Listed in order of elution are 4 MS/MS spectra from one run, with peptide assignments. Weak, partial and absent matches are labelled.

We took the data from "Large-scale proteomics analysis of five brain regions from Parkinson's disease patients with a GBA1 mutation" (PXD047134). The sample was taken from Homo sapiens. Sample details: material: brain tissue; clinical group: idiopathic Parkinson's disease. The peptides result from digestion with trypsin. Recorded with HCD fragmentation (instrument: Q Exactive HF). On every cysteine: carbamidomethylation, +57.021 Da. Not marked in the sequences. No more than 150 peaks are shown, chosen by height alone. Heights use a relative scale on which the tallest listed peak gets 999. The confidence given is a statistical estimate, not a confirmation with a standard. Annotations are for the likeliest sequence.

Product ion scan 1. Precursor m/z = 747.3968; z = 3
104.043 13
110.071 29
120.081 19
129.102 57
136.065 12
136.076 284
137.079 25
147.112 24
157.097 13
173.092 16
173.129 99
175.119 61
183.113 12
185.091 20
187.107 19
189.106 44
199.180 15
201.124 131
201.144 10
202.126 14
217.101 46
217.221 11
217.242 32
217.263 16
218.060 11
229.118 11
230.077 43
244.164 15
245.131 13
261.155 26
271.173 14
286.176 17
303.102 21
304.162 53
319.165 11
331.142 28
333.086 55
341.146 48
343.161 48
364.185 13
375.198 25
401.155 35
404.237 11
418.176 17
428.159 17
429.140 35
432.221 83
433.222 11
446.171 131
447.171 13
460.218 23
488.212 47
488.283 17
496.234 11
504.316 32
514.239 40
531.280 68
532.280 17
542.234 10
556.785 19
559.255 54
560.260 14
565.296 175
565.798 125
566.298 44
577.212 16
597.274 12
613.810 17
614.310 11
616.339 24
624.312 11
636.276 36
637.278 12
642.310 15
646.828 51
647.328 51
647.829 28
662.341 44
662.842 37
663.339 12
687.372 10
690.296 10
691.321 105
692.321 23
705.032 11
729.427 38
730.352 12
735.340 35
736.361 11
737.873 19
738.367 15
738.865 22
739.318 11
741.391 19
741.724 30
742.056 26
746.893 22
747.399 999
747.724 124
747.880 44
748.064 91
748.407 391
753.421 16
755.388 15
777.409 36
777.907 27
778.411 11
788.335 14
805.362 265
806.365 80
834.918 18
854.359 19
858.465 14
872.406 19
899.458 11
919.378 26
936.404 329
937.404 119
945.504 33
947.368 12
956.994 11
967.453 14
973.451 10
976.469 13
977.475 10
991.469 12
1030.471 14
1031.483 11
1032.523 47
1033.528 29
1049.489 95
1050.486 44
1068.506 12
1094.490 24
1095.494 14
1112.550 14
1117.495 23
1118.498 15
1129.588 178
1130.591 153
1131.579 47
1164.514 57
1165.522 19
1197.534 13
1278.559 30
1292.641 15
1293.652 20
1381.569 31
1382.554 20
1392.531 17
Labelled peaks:
- Imm-H, 110.071
- y1, 175.119
- y5-NH3, 488.212
- y11++, 559.255
- y6, 636.276
- y6 isotope, 637.278
- b6, 687.372
- y7, 735.340
- precursor-H2O+++, 741.391
- precursor-NH3+++, 741.724
- precursor-NH3+++ isotope, 742.056
- precursor+++, 747.399
- b14++, 753.421
- y15++, 777.409
- y15++ isotope, 777.907
- y15++ 2nd isotope, 778.411
- y16++, 834.918
- y8, 872.406
- y9, 973.451
- y10, 1030.471
- y10 isotope, 1031.483
- y11, 1117.495
- y11 isotope, 1118.498
Possible sequences:
1. KSLDKDPLLLSGTHVMEGSGR, 0.90
Modifications: none
Calculated monoisotopic mass: 2239.1631 Da
Measured neutral mass: 2239.169 Da

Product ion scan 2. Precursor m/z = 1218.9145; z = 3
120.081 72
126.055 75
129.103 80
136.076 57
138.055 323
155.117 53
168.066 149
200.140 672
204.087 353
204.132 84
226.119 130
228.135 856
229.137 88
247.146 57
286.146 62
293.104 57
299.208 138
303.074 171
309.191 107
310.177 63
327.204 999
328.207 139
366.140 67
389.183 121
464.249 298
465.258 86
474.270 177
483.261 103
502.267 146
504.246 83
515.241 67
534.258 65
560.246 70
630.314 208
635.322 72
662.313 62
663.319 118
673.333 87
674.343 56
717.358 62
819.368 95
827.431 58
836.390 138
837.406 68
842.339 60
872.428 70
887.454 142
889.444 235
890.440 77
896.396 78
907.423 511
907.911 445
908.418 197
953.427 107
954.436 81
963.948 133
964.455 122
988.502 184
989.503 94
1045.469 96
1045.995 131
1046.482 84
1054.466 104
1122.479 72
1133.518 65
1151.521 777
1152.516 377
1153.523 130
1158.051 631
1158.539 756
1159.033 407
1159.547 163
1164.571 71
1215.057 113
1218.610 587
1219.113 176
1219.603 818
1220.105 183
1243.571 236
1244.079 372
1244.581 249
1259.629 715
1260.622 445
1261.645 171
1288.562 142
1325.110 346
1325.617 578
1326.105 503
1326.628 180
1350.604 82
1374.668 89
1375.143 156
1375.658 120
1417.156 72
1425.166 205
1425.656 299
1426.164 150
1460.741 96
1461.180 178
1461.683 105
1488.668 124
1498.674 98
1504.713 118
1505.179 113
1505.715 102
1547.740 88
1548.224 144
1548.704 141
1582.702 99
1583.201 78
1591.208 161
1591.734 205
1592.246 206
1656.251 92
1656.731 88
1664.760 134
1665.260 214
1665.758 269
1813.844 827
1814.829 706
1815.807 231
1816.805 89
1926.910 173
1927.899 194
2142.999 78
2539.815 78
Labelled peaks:
- Imm-F, 120.081
- y1-H2O, 129.103
- Imm-Y, 136.076
- a2, 200.140
- y2, 204.132
- internal PQ, 226.119
- b2, 228.135
- b2 isotope, 229.137
- internal VF, 247.146
- a3, 299.208
- b3-H2O, 309.191
- b3-NH3, 310.177
- b3, 327.204
- b3 isotope, 328.207
- internal PQY, 389.183
- y4, 464.249
- b4, 474.270
- internal PQYL, 502.267
- b6-H2O, 630.314
- y6-NH3, 662.313
- b7-H2O, 717.358
- b9-H2O, 889.444
- b9-H2O isotope, 890.440
- y8, 896.396
- y17++, 907.423
- y9, 953.427
- y9 isotope, 954.436
- y18++, 963.948
- y18++ isotope, 964.455
- b10-H2O, 988.502
- b10-H2O isotope, 989.503
- y19++, 1045.469
- y10, 1054.466
- y11-H2O, 1133.518
- y11, 1151.521
- y11 isotope, 1152.516
- y11 2nd isotope, 1153.523
- y21++, 1158.051
- y22++, 1215.057
- y23++, 1243.571
- y23++ isotope, 1244.079
- y23++ 2nd isotope, 1244.581
- y12, 1288.562
- y24++, 1325.110
- y24++ isotope, 1325.617
- y25++, 1374.668
- y26++, 1425.166
- y26++ isotope, 1425.656
- y26++ 2nd isotope, 1426.164
- y14, 1488.668
- y29++, 1547.740
- b15-NH3, 1548.704
- y30-NH3++, 1582.702
- y30-NH3++ isotope, 1583.201
- y30++, 1591.208
- y31-NH3++, 1656.251
- y31++, 1664.760
- y31++ isotope, 1665.260
- y31++ 2nd isotope, 1665.758
- y17, 1813.844
- y18, 1926.910
- y18 isotope, 1927.899
Possible sequences:
1. NLVFSSSATVYGNPQYLPLDEAHPTGGCTNPYGK, 0.99
Modifications: only the fixed ones
Calculated monoisotopic mass: 3653.7097 Da
Measured neutral mass: 3653.722 Da

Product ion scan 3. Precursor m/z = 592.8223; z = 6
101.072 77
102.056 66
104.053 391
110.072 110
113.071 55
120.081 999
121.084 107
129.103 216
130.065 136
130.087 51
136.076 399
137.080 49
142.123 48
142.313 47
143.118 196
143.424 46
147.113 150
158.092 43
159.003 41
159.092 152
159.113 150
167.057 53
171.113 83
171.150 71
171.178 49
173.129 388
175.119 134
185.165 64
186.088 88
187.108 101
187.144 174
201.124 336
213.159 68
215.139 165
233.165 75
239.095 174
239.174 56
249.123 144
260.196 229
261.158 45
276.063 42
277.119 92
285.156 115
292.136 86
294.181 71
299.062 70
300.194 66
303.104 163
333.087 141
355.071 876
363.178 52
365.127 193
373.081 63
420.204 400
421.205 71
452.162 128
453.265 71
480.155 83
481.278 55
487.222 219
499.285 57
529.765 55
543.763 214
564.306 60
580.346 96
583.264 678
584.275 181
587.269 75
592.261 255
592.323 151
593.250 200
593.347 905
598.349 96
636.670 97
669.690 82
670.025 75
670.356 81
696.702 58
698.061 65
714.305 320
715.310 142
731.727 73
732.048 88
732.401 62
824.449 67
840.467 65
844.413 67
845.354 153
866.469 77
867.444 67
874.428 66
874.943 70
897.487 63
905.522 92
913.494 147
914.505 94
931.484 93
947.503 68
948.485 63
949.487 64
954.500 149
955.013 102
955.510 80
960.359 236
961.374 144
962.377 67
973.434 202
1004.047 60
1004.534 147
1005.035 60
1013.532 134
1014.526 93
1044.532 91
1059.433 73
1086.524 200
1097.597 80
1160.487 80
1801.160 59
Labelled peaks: no ion series assigned
Possible sequences: none found
Measured neutral mass: 3550.890 Da

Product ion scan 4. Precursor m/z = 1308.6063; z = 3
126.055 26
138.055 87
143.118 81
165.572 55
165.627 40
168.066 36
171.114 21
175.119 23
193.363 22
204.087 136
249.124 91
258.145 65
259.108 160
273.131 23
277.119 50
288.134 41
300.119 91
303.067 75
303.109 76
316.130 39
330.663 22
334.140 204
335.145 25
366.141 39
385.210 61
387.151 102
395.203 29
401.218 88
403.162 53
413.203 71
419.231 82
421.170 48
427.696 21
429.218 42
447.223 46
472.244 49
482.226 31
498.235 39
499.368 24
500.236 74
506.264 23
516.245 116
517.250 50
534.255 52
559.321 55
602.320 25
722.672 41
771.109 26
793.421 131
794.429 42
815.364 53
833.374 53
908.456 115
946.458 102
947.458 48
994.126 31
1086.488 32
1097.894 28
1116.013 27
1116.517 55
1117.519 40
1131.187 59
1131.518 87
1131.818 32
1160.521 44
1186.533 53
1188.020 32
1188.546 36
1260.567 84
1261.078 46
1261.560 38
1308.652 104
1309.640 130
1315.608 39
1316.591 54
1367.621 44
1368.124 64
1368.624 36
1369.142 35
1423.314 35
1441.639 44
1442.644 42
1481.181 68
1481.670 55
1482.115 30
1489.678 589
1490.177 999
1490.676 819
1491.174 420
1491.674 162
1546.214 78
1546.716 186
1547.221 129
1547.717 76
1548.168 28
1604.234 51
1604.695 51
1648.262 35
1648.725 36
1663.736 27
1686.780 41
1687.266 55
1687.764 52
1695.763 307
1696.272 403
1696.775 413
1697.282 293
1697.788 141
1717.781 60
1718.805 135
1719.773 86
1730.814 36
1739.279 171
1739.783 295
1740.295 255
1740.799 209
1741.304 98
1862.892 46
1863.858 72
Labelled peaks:
- internal GI-CO, 143.118
- internal GI, 171.114
- y1, 175.119
- a2, 249.124
- internal GIS, 258.145
- b2-H2O, 259.108
- b2, 277.119
- internal PSD, 300.119
- b3-H2O, 316.130
- b3, 334.140
- b3 isotope, 335.145
- internal ISPS, 385.210
- internal SPSD, 387.151
- internal PSDI, 413.203
- a4, 419.231
- b4-H2O, 429.218
- b4, 447.223
- a5, 506.264
- b5-H2O, 516.245
- b5-H2O isotope, 517.250
- b5, 534.255
- y5, 559.321
- y7, 793.421
- y7 isotope, 794.429
- b8-H2O, 815.364
- b8, 833.374
- y8, 908.456
- b9, 946.458
- b9 isotope, 947.458
- y19++, 1116.013
- y19++ isotope, 1116.517
- y10, 1186.533
- y21++, 1188.020
- y24-NH3++, 1315.608
- y25++, 1367.621
- y25++ isotope, 1368.124
- y25++ 2nd isotope, 1368.624
- y27-NH3++, 1481.181
- y27-NH3++ isotope, 1481.670
- y27++, 1489.678
- y27++ isotope, 1490.177
- y27++ 2nd isotope, 1490.676
- y27++ 3rd isotope, 1491.174
- y28++, 1546.214
- y28++ isotope, 1546.716
- y28++ 2nd isotope, 1547.221
- y28++ 3rd isotope, 1547.717
- y31-H2O++, 1686.780
- y31++, 1695.763
- y31++ isotope, 1696.272
- y31++ 2nd isotope, 1696.775
- y31++ 3rd isotope, 1697.282
- y32++, 1739.279
- y32++ isotope, 1739.783
- y32++ 2nd isotope, 1740.295
- y32++ 3rd isotope, 1740.799
Possible sequences:
1. EFGISPSDIPFSQGSGSRPDLSPSYEYDDFSPSVTR, 0.90
Modifications: none
Calculated monoisotopic mass: 3922.7810 Da
Measured neutral mass: 3922.797 Da